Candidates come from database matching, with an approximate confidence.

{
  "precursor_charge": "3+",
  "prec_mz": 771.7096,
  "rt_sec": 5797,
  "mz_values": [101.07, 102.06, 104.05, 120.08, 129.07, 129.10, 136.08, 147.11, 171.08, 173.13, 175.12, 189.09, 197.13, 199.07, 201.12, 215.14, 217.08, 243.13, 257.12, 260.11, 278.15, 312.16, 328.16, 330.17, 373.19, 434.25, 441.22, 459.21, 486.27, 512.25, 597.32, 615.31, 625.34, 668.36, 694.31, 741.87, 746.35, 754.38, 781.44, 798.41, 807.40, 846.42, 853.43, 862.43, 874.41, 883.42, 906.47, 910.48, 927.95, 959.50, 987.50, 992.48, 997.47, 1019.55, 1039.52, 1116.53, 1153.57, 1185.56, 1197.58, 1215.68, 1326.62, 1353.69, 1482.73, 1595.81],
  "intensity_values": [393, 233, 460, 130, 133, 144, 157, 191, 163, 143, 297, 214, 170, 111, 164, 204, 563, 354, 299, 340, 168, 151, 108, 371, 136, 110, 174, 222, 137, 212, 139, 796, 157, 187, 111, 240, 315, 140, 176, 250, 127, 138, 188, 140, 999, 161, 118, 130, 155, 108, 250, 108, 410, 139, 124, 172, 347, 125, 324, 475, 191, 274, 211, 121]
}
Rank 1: RTDLEMQIESLNEELAYMK, 99%
Modified residues: none
Theoretical neutral mass: 2312.1028 Da
Matched intensity: 52%
Bond coverage: 15 of 18
Protein: Keratin, type I cytoskeletal 12 (KRT12, Q99456)
Observed mass: 2312.107 Da
Order taken from the database: R1-D3, S10-L11
Fragment ions: Q immonium = 101.07; E immonium = 102.06; M immonium = 104.05; y1-H2O = 129.10; Y immonium = 136.08; y1 = 147.11; y2 = 278.15; internal TDL-H2O = 312.16; internal TDL = 330.17; b3 = 373.19; y3 = 441.22; internal TDLE = 459.21; b4 = 486.27; y4 = 512.25; b5 = 615.31; y5 = 625.34; b6 = 746.35; y6 = 754.38; a7 = 846.42; b7 = 874.41; y7 = 883.42; b16-H2O++ = 927.95; a8 = 959.50; b8 = 987.50; y8 = 997.47; b9 = 1116.53; b10-H2O = 1185.56; y10 = 1197.58; y11 = 1326.62

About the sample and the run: The specimen is from Homo sapiens. Experimental condition: material: saliva; clinical group: healthy; fraction: 3. The fragmentation method was HCD.